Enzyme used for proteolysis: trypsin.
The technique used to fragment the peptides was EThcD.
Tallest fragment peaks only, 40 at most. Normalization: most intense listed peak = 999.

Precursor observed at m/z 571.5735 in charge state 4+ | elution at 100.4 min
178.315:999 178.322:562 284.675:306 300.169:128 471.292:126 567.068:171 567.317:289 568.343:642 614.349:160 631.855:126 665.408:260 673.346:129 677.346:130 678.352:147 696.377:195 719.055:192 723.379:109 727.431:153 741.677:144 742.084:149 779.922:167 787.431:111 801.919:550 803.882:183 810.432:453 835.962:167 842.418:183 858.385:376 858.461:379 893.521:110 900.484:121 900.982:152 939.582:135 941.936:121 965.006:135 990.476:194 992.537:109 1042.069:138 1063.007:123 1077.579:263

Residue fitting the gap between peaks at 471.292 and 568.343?
Between the peaks lies a gap of 97.051, matching proline (P), for which the residue mass is 97.053.

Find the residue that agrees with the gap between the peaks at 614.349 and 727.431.
The two peaks differ by 113.082; this matches leucine or isoleucine (L/I), residue mass 113.084.

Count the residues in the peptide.
A total of 21 residues.

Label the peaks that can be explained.
ion	m/z
y5	471.292
y6	568.343
y6++	284.675
y15++	787.431
z7	665.408
z9	893.521
z13++	673.346
z16++	835.962
z17++	900.484
z18++	965.006
b14++	801.919
b15++	858.461
c5	614.349
c6	727.431
c8	939.582
c11++	631.855
c12++	696.377
c14++	810.432
c18++	992.537
c19++	1042.069
p-H2O++++	567.068
p-NH3++++	567.317
z17++ isotope	900.982

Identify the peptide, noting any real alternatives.
IKPEEILVAHDELDLPPGVAK - 99%

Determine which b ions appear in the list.
b14 and b15.